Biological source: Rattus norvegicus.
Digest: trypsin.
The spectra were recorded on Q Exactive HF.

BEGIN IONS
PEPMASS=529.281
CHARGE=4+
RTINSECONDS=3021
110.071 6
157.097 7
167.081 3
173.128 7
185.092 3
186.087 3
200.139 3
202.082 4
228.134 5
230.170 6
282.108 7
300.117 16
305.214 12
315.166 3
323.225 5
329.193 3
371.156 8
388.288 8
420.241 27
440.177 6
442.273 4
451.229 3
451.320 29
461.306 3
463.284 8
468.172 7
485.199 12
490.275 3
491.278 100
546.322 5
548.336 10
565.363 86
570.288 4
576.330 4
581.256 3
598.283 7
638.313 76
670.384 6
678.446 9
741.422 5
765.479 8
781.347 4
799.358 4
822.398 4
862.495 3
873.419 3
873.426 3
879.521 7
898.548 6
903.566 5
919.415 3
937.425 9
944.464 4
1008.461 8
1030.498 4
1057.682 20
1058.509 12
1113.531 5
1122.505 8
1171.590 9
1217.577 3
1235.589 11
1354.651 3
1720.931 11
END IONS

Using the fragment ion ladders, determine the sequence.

Since the precursor at m/z 529.281 has charge 4+, its neutral mass is 2113.095 Da.

y ions, from the C-terminus, starting at water plus a proton (19.018):
y1 451.320: +432.302 = K(+304.21)
y2 565.363: +114.043 = N
y3 678.446: +113.083 = L/I
y4 765.479: +87.033 = S
y5 879.521: +114.042 = N
Final y -> MH+: 1234.58 = a stretch that the mass alone does not identify

b fragments, read from the N-terminus, starting with one proton (1.007):
b1 420.241: +419.234 = D with the terminal +304.21
b2 491.278: +71.037 = A
b3 638.313: +147.035 = M(+15.99)
b5 822.398: +184.085 = a gap that may be P + S (this step gives no order)
b6 937.425: +115.027 = D
b7 1008.461: +71.036 = A
b8 1122.505: +114.044 = N
b9 1235.589: +113.084 = L/I

Together the steps give (tmtpro)-DAM(ox)[184.085]DANLNSLNK(tmtpro), with each open stretch written as its mass. I and L are not distinguished.

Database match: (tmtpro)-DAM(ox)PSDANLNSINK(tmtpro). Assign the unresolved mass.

PS weighs 184.085, for the gap of 184.085.
Peptide mass: 2113.097 Da (calculated).

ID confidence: near certain, 99%
Peak identities: int PS-CO (157.097), int PS-H2O (167.081), int PS (185.092), int AN (186.087), int NL-CO (200.139), int NS (202.082), int NL (228.134), int PSD-H2O (282.108), int PSD (300.117), tag ion (305.214), int LNS (315.166), int PSDA (371.156), b_1 (420.241), y_1 (451.320), a_2 (463.284), int PSDAN (485.199), b_2 (491.278), y_2-NH3 (548.336), y_2 (565.363), int PSDANL (598.283), b_3 (638.313), y_3 (678.446), y_4 (765.479), b_5 (822.398), y_5-NH3 (862.495), b_6-CH4SO (873.426), y_5 (879.521), b_6-H2O (919.415), b_6 (937.425), b_7-CH4SO (944.464), b_7 (1008.461), b_8-CH4SO (1058.509), b_8 (1122.505), b_9-CH4SO (1171.590), b_9-H2O (1217.577), b_9 (1235.589)